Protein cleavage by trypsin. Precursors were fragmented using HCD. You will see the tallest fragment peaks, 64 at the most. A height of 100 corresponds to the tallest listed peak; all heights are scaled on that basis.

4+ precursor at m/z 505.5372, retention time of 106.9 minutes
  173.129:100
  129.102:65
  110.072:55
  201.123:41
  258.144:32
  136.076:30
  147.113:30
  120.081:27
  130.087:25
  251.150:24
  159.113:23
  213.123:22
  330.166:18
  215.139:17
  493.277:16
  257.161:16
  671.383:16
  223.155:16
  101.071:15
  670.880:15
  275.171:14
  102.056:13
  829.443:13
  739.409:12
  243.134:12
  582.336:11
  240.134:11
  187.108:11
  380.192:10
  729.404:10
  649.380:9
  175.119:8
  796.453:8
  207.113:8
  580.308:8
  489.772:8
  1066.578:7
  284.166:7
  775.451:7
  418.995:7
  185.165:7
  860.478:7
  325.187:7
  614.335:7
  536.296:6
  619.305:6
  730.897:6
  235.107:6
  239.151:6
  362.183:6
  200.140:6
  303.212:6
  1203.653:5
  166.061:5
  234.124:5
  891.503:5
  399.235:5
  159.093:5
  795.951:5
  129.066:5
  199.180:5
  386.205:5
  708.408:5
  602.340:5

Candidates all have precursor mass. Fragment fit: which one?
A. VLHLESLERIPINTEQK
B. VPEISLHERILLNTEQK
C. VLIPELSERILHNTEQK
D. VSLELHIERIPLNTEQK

D

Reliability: 0.99
Peak labels:
y1 147.113
y2 275.171
y5 619.305
y7 829.443
y10²⁺ 614.335
y11²⁺ 670.880
y12²⁺ 739.409
y12³⁺ 493.277
y13²⁺ 795.951
y14²⁺ 860.478
b2 187.108
y1-H2O 129.102
y1-NH3 130.087
y2-H2O 257.161
y2-NH3 258.144
y3-H2O 386.205
y12-NH3²⁺ 730.897
a2 159.113
int PLN 325.187
int SLE 330.166
int ELH-H2O 362.183
int ELH 380.192
int IER 399.235
int HIER 536.296
immonium Q 101.071
immonium E 102.056
immonium H 110.072
y11²⁺+i 671.383
y13²⁺+i 796.453